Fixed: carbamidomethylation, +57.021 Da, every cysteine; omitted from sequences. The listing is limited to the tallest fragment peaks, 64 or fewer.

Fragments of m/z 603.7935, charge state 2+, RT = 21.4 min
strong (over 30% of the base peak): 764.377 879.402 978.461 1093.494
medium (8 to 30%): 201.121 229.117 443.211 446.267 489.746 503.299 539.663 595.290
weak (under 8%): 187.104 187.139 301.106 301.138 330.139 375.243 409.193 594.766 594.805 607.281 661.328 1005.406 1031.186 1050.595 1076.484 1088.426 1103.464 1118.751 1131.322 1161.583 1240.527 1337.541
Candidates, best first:
* IDVDCTGAVTR [99%]
Formula: C48H83N15O19S
Calculated monoisotopic mass: 1205.5710 Da
Precursor mass error: +1.2 ppm
Matched intensity: 78%
Bond coverage: 6 of 10
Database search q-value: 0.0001
Protein's organism: Actinidia chinensis
Neutral mass: 1205.572 Da
Order taken from the database: C5-T6, A8-R11
Peak assignments:
446.267	y4
503.299	y5
764.377	y7
879.402	y8
978.461	y9
489.746	y9(2+)
1093.494	y10
229.117	b2
443.211	b4
1076.484	y10-NH3
201.121	a2
595.290	parent-NH3(2+)

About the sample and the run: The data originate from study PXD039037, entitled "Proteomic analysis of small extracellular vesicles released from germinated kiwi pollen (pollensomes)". The biological material was derived from Actinidia chinensis. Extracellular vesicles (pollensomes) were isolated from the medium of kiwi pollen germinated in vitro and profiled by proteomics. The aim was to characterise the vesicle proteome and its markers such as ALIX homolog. Recorded for this sample: material: extracellular vesicles from pollen; treatment: germinated pollen; medium: germination medium (10% sucrose, boric acid, calcium nitrate). Digested with trypsin. Mass spectrometer used: TripleTOF 6600.